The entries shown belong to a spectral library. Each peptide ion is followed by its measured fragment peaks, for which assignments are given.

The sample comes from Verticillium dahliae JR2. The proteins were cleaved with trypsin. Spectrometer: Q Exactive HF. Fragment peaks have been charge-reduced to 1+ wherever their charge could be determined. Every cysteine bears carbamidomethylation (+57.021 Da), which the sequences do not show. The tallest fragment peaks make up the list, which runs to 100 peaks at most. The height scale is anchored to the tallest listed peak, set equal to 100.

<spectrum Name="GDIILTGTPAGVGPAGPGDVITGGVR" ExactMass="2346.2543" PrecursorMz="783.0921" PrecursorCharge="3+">
<m_z>169.097 172.108 174.087 175.119 185.055 187.072 187.144 199.180 202.082 212.103 215.138 226.119 227.176 229.119 243.144 255.145 258.145 270.109 274.103 283.142 286.140 297.192 300.156 316.124 325.187 327.129 354.209 369.177 371.229 382.210 385.256 387.185 388.232 399.224 426.198 439.229 454.268 455.251 465.245 482.258 484.312 489.278 500.275 512.310 514.295 514.779 522.268 527.244 539.286 540.270 550.299 566.294 589.313 595.341 600.205 602.362 607.318 613.346 623.317 633.301 640.330 658.343 661.367 679.381 691.357 697.380 701.432 704.878 732.405 736.396 753.418 754.409 771.422 816.455 873.476 879.474 937.546 938.547 939.534 950.509 970.531 1016.554 1027.555 1029.549 1037.615 1065.536 1077.578 1098.589 1134.602 1152.607 1166.645 1195.645 1197.638 1251.617 1252.662 1351.718 1365.649 1408.748 1576.848 1578.836</m_z>
<height>9 2 2 10 2 2 2 5 15 4 5 20 8 2 2 4 6 9 2 7 54 12 5 7 11 5 10 7 14 8 17 5 12 33 4 2 2 5 6 9 5 29 9 7 12 4 4 5 4 3 4 6 3 4 2 39 5 7 4 2 7 4 13 2 2 2 30 2 21 2 9 5 5 9 18 24 11 18 4 20 100 3 60 5 2 30 4 14 4 2 4 56 5 16 87 2 4 5 36 6</height>
<label>"int PA" "" "" "y1" "" "" "int LT-CO" "int II-CO" "" "int GPG" "int LT" "int PAG" "int II" "int DI" "" "" "a3" "int PGD" "" "int GPAG" "b3" "" "" "" "int PAGV" "int GPGD" "" "int PGDV" "a4" "int PAGVG" "" "" "y4" "b4" "" "" "" "" "" "int PGDVI" "a5" "y5" "" "b5" "" "" "" "" "" "" "" "" "y13-H2O^2" "b6-H2O" "" "y6" "" "b6" "" "" "" "" "" "" "" "" "y7" "y16^2" "" "" "b8-H2O" "" "b8" "y8" "y9" "" "" "" "" "" "y10" "" "y11" "" "" "" "b12-H2O" "y12" "b13-H2O" "" "" "y13" "" "" "y14" "y15" "" "y16" "y18" ""</label>
</spectrum>
Confidence: secure, 99%

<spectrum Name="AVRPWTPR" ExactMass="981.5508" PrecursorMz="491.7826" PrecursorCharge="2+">
<m_z>70.066 72.081 74.061 84.045 84.081 86.097 110.071 112.087 115.087 120.081 129.102 130.065 136.076 140.082 143.118 147.113 158.093 159.076 169.097 171.113 173.129 175.119 187.072 201.123 203.103 215.139 222.496 239.150 255.146 272.172 299.219 327.214 373.219 398.216 461.194 482.779 483.276 541.356 560.258 610.345 612.330 656.352 667.368 683.400 693.387 707.331 711.390 795.407 938.533 982.559</m_z>
<height>10 3 1 1 2 4 1 5 4 4 3 2 5 1 19 1 1 3 1 6 3 13 2 1 2 1 2 2 10 3 2 11 1 2 2 2 2 2 1 1 2 24 2 1 1 1 5 3 9 100</height>
<label>"imm P" "imm V" "imm T" "" "" "" "" "imm R-NH3" "" "" "" "" "" "" "a2" "" "y1-NH3" "" "" "b2" "" "y1" "" "" "" "" "" "" "y2-NH3" "y2" "a3" "b3" "y3" "y6-NH3^2" "" "precursor-H2O^2" "precursor-H2O^2 13C" "" "" "b5" "" "y5" "" "a6" "b6-H2O" "" "b6" "" "" "precursor"</label>
</spectrum>
Confidence: secure, 99%